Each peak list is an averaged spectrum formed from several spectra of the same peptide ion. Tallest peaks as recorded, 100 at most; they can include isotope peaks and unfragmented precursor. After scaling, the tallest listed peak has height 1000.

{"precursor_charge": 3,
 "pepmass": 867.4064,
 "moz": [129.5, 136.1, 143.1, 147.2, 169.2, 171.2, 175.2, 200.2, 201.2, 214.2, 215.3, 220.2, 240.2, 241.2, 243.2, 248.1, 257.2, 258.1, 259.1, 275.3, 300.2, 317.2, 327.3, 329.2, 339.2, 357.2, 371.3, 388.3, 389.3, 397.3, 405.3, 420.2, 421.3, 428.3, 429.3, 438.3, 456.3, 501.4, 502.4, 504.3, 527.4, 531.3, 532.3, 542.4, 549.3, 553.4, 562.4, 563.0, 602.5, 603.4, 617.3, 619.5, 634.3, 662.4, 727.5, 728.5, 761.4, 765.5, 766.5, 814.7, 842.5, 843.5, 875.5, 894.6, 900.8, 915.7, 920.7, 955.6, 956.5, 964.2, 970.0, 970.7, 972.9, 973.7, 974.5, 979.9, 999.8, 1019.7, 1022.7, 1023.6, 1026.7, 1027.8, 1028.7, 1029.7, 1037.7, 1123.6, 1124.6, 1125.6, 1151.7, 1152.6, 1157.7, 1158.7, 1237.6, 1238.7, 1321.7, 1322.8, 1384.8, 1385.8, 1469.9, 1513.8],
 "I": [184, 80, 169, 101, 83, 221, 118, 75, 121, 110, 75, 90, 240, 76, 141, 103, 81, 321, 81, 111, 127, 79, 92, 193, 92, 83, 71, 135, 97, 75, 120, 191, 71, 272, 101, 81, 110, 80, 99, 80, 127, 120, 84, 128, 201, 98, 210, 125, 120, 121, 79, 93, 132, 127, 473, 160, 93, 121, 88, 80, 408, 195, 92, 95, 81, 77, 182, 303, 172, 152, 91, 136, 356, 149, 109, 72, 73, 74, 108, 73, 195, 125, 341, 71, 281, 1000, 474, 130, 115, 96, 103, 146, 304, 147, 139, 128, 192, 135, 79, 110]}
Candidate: C[+57.0215]SGDEIVGGVLEFNPAIDGQHTER
Confidence: confident, 99%
Also possible: n/a
Elemental formula: C109H170N32O40S | Share of listed intensity explained: 43% | Bond coverage: 16 of 23
Fragment matches:
175.2 → y1
220.2 → a2
248.1 → b2
388.3 → y3-NH3
405.3 → y3
420.2 → b4
421.3 → b4 13C
531.3 → b5-H2O
542.4 → y4
549.3 → b5
562.4 → y10^2+
619.5 → y11^2+
634.3 → a6
662.4 → b6
727.5 → y6
728.5 → y6 13C
761.4 → b7
842.5 → y7
843.5 → y7 13C
875.5 → b9
920.7 → y17^2+
955.6 → y8
970.0 → y18^2+
1026.7 → y9 or y19^2+
1123.6 → y10
1124.6 → y10 13C
1237.6 → y11
1238.7 → y11 13C
1384.8 → y12
1385.8 → y12 13C
1513.8 → y13

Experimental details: Species: Zea mays. The spectra were recorded with HCD fragmentation. Expect fragment mass errors of up to 0.5 m/z.